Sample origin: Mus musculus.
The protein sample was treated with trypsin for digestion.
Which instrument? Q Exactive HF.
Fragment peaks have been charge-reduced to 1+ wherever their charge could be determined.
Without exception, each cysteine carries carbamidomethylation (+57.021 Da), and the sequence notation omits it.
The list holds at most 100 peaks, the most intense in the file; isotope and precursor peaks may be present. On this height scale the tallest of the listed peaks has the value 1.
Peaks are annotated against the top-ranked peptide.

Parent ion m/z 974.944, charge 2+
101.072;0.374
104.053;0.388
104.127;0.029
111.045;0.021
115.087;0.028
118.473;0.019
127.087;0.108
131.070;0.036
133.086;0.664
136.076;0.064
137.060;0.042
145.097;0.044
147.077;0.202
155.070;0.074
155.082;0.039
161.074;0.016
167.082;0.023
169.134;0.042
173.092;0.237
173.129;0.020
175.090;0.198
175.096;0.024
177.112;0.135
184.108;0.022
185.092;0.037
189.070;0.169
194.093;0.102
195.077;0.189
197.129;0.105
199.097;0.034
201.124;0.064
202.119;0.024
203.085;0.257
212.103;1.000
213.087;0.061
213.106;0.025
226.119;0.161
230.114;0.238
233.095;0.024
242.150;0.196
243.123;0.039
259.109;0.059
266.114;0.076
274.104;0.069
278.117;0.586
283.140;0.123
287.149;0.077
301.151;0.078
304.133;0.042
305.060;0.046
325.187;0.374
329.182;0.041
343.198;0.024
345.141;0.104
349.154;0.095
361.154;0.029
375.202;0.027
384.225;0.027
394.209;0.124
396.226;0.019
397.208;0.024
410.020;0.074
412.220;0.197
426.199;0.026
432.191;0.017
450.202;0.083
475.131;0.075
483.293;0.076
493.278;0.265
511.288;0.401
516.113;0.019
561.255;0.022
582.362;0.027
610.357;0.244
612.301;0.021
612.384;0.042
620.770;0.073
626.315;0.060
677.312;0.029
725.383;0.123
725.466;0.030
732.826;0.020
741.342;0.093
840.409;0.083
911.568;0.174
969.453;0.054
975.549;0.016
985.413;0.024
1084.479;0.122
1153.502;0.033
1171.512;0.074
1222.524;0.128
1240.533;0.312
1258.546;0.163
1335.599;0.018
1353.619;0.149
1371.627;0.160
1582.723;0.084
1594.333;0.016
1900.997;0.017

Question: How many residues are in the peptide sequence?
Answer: It has 19 residues.

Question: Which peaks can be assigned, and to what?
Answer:
| m/z | ion |
|---|---|
| 278.12 | y_3 |
| 511.29 | b_5 |
| 104.05 | M immonium |
| 101.07 | Q immonium |
| 325.19 | b_3 |
| 1240.53 | b_12-H2O |
| 493.28 | b_5-H2O |
| 610.36 | b_6 |
| 147.08 | y_2 |
| 412.22 | b_4 |
| 1258.55 | b_12 |
| 1371.63 | b_13 |
| 1353.62 | b_13-H2O |
| 394.21 | b_4-H2O |
| 283.14 | int QTA-H2O |
| 725.38 | b_7 |
| 1084.48 | b_10 |
| 197.13 | b_2 |
| 349.15 | y_4 |
| 1582.72 | b_15-H2O |
| 840.41 | b_8 |
| 450.20 | y_5 |
| 301.15 | int QTA |
| 483.29 | a_5 |
| 475.13 | int DDED |
| 1171.51 | b_11 |
| 626.32 | int PQSVVD |
| 969.45 | b_9 |
| 304.13 | int TAM |
| 169.13 | a_2 |
| 329.18 | int SLQ |
| 1153.50 | b_11-H2O |
| 361.15 | int TAMG |
| 582.36 | a_6 |
| 384.23 | a_4 |
| 343.20 | int LQT |
| 432.19 | y_5-H2O |

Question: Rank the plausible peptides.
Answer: VPQSVVDDEDSSLQTAMGA
Conf.: very strong, 99%
Other candidates: -